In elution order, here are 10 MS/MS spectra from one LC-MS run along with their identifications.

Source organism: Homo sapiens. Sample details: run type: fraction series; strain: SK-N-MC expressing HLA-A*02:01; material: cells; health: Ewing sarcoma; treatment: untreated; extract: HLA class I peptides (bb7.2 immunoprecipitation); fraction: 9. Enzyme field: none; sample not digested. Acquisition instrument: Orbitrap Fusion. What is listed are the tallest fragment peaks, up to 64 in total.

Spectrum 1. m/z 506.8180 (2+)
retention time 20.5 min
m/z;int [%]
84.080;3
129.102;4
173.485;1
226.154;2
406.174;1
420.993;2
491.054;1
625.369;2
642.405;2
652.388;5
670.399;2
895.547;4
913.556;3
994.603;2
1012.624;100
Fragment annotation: b6 = 670.399 | b8 = 895.547 | b6-H2O = 652.388 | a6 = 642.405 | precursor = 1012.624 | imm(K-NH3) = 84.080
Hits:
- KVRGQTPKV 90%

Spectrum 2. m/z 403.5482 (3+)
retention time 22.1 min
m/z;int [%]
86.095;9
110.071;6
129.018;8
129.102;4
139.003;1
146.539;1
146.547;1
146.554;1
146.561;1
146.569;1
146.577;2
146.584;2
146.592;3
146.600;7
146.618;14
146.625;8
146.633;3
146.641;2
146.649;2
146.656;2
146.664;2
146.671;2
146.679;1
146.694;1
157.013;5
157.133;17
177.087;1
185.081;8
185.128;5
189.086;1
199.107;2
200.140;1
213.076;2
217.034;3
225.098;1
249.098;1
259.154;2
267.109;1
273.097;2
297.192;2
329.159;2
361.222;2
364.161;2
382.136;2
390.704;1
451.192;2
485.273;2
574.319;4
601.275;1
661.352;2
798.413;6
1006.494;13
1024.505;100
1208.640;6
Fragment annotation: y2 = 177.087 | y6 = 574.319 | y7 = 661.352 | y8 = 798.413 | y10 = 1024.505 | b2 = 185.128 | y8-H2O^2 = 390.704 | y10-H2O = 1006.494 | a2 = 157.133 | internal-TS = 189.086 | internal-AK = 200.140 | internal-HS = 225.098 | internal-EH-H2O = 249.098 | internal-EH = 267.109 | internal-PAK = 297.192 | internal-PEH = 364.161 | internal-PEHS = 451.192 | internal-PAKTS = 485.273 | imm(L/I) = 86.095 | imm(H) = 110.071
Hits:
- ALPEHSPAKTSA 90%

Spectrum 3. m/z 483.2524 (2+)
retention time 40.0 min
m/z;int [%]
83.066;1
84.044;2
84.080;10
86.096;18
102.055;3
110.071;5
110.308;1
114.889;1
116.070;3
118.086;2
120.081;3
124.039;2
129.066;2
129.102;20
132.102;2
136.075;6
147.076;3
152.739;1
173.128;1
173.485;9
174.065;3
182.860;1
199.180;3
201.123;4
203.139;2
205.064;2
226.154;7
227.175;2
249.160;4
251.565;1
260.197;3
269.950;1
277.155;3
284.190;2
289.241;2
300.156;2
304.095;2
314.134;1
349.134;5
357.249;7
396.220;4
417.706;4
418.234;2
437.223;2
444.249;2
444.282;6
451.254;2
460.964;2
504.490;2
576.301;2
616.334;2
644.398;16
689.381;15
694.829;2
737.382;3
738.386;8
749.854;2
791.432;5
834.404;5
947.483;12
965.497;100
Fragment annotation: y1 = 132.102 | y2 = 260.197 | y3 = 357.249 | y4 = 444.282 | y6 = 644.398 | y7 = 791.432 | y7^2 = 396.220 | b8 = 834.404 | b8^2 = 417.706 | b3-H2O = 304.095 | a2 = 147.076 | precursor-CH4SO^2 = 451.254 | precursor = 965.497 | imm(K-NH3) = 84.080 | imm(L/I) = 86.096
Hits:
- SSM(ox)SLSPKL 99%

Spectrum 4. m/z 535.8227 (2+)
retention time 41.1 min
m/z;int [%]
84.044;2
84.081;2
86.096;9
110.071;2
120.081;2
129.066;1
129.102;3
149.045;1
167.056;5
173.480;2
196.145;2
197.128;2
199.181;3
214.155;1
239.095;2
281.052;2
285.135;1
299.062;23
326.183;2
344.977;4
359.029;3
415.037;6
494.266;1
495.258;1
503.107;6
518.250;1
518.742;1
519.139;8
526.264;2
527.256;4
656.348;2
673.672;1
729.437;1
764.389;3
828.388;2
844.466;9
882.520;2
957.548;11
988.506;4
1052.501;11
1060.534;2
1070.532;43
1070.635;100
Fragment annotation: y3 = 326.183 | y6 = 729.437 | y7 = 844.466 | y8 = 957.548 | b7 = 882.520 | a2 = 199.181 | precursor = 1070.635 | imm(K-NH3) = 84.081 | imm(L/I) = 86.096 | imm(H) = 110.071 | imm(F) = 120.081
Hits:
- ILDKKFHGI 90%

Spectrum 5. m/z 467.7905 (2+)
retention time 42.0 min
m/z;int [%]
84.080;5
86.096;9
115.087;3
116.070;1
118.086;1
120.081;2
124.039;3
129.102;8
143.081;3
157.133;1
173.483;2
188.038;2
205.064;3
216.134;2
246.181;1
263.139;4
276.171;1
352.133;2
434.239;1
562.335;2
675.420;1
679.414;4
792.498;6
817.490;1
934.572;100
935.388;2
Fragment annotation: y1 = 118.086 | y2 = 246.181 | y6 = 679.414 | y7 = 792.498 | b2 = 143.081 | b8 = 817.490 | a2 = 115.087 | precursor = 934.572 | imm(K-NH3) = 84.080 | imm(L/I) = 86.096 | imm(F) = 120.081
Hits:
- AALSKAFKV 99%

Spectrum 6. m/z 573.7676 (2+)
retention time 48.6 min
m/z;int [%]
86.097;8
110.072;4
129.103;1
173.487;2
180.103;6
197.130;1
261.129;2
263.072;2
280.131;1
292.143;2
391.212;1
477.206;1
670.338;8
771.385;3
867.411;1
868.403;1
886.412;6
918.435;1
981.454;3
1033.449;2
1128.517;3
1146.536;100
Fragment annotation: y2 = 280.131 | y6 = 670.338 | y7 = 771.385 | y8 = 886.412 | y9 = 1033.449 | b2 = 261.129 | b4 = 477.206 | b8 = 867.411 | b9 = 981.454 | y8-H2O = 868.403 | b2-CH4SO = 197.130 | precursor = 1146.536 | internal-PGH = 292.143 | internal-PGHV = 391.212 | imm(L/I) = 86.097 | imm(H) = 110.072
Hits:
- IM(ox)DTPGHVNF 99%

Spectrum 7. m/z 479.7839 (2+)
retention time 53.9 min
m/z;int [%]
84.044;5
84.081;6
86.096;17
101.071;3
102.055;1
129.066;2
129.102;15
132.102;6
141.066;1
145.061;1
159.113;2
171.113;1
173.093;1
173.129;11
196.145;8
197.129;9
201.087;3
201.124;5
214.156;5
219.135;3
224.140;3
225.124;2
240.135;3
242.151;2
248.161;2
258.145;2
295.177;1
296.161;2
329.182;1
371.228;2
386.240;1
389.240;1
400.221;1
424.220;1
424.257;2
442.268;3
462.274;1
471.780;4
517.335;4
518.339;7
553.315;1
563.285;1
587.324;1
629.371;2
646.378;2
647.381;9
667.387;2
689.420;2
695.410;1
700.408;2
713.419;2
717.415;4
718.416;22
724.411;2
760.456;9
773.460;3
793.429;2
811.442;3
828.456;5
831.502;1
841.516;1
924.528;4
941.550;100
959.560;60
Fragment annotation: y1 = 132.102 | y2 = 219.135 | y4 = 389.240 | y5 = 517.335 | y6 = 646.378 | y7 = 717.415 | b2 = 242.151 | y2-H2O = 201.124 | y3-H2O = 258.145 | y4-H2O = 371.228 | b2-H2O = 224.140 | b2-NH3 = 225.124 | b3-H2O = 295.177 | b3-NH3 = 296.161 | b4-H2O = 424.220 | a1 = 101.071 | a2 = 214.156 | imm(E-H2O) = 84.044 | imm(K-NH3) = 84.081 | imm(L/I) = 86.096 | imm(E) = 102.055
Hits:
- QLAEKLGSL 99%

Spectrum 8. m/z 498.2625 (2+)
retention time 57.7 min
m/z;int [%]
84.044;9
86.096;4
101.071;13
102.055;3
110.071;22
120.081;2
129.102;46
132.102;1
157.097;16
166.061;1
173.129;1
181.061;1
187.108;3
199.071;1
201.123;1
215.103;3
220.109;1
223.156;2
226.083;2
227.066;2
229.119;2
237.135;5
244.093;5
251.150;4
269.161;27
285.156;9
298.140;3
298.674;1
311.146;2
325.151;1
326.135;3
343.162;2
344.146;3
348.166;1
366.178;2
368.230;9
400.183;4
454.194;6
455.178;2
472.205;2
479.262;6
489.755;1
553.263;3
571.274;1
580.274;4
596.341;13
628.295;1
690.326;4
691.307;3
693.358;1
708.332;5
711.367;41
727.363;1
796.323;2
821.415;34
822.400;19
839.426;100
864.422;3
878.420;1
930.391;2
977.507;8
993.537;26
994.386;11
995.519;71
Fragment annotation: y1 = 132.102 | y2 = 269.161 | y3 = 368.230 | y5 = 596.341 | y5^2 = 298.674 | y6 = 711.367 | y7 = 839.426 | b2 = 157.097 | b3 = 285.156 | b4 = 400.183 | b6 = 628.295 | b7 = 727.363 | b8 = 864.422 | y2-H2O = 251.150 | y4-H2O = 479.262 | y6-H2O = 693.358 | y7-H2O = 821.415 | y7-NH3 = 822.400 | a2 = 129.102 | precursor = 995.519 | internal-DV-CO = 187.108 | internal-VE-CO = 201.123 | internal-DV = 215.103 | internal-VE = 229.119 | internal-VH = 237.135 | internal-QD = 244.093 | internal-DVE-H2O = 326.135 | internal-VQD = 343.162 | internal-DVE = 344.146 | internal-EVH-H2O = 348.166 | internal-EVH = 366.178 | internal-QDVE = 472.205 | imm(E-H2O) = 84.044 | imm(L/I) = 86.096 | imm(Q) = 101.071 | imm(E) = 102.055 | imm(H) = 110.071
Hits:
- GVQDVEVHL 99%

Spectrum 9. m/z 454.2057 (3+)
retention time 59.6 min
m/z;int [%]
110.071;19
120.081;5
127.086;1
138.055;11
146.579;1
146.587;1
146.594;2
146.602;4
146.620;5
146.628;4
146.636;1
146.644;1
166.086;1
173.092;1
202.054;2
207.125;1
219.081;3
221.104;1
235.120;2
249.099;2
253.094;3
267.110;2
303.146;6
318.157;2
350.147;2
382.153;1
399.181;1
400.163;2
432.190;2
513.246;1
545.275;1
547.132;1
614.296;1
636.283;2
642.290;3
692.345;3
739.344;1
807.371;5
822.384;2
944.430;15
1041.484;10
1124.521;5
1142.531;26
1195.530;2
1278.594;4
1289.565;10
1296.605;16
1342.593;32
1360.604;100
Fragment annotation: y1 = 166.086 | y2 = 303.146 | y3 = 432.190 | y4 = 545.275 | y5 = 692.345 | y6 = 807.371 | y7 = 944.430 | y8 = 1041.484 | y9 = 1142.531 | y10 = 1289.565 | b2 = 219.081 | b10 = 1195.530 | y9-H2O = 1124.521 | y10-H2O^2 = 636.283 | precursor = 1360.604 | internal-PHD = 350.147 | internal-HDF = 400.163 | internal-HDFI = 513.246 | internal-PHDFIE = 739.344 | imm(H) = 110.071 | imm(F) = 120.081
Hits:
- AM(ox)TPHDFIEHF 99%

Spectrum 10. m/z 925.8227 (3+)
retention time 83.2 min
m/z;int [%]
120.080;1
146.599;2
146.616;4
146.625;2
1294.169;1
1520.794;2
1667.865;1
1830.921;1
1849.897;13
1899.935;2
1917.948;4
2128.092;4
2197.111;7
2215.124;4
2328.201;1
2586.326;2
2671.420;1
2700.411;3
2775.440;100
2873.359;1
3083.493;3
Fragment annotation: b12 = 1520.794 | b13 = 1667.865 | b14 = 1830.921 | b15 = 1917.948 | b17 = 2128.092 | b18 = 2215.124 | b19 = 2328.201 | b22^2 = 1294.169 | b23 = 2700.411 | b15-H2O = 1899.935 | b18-H2O = 2197.111 | precursor = 2775.440 | imm(F) = 120.080
Hits:
- FQQFRKSKENNIFYSPISITSALG 90%